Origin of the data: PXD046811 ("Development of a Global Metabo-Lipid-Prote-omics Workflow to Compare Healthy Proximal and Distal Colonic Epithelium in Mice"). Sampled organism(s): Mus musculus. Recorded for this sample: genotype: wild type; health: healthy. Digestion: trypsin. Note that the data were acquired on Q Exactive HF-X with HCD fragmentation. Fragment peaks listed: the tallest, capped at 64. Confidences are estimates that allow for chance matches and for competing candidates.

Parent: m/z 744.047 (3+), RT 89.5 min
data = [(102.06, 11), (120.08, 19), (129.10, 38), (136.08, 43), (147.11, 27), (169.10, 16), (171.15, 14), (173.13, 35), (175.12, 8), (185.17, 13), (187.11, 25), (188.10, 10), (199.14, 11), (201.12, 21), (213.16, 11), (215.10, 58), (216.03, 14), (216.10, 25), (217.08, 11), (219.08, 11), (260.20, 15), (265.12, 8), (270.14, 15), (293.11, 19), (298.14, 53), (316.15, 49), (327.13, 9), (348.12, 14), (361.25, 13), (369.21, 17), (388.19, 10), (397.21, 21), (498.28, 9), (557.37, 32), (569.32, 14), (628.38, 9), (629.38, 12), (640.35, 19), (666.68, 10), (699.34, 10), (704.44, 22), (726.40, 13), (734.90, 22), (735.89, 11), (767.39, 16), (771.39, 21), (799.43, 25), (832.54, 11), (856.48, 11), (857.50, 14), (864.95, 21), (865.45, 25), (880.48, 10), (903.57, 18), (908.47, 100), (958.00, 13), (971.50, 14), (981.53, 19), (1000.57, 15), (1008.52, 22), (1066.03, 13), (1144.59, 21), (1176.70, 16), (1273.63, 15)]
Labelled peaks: [(147.11, "y1"), (260.20, "y2"), (557.37, "y5"), (704.44, "y6"), (903.57, "y8"), (1176.70, "y11"), (734.90, "y13++"), (799.43, "y14++"), (864.95, "y15++"), (908.47, "y16++"), (958.00, "y17++"), (1008.52, "y18++"), (1066.03, "y19++"), (215.10, "b2"), (316.15, "b3"), (129.10, "y1-H2O"), (726.40, "y13-NH3++"), (298.14, "b3-H2O"), (397.21, "b4-H2O"), (187.11, "a2"), (173.13, "internal TV-CO"), (201.12, "internal TV"), (217.08, "internal DT"), (219.08, "internal SM"), (265.12, "internal EY-CO"), (293.11, "internal EY"), (348.12, "internal SME"), (102.06, "Imm-E"), (120.08, "Imm-F"), (136.08, "Imm-Y"), (865.45, "y15++ isotope")]
ID: VDTVSMEYESSVAKFPVTIK (0.99)
Modifications: none
Calculated monoisotopic mass: 2229.1239 Da
Explained intensity: 65%
Bonds covered: 13 of 19
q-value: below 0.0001
Neutral mass: 2229.119 Da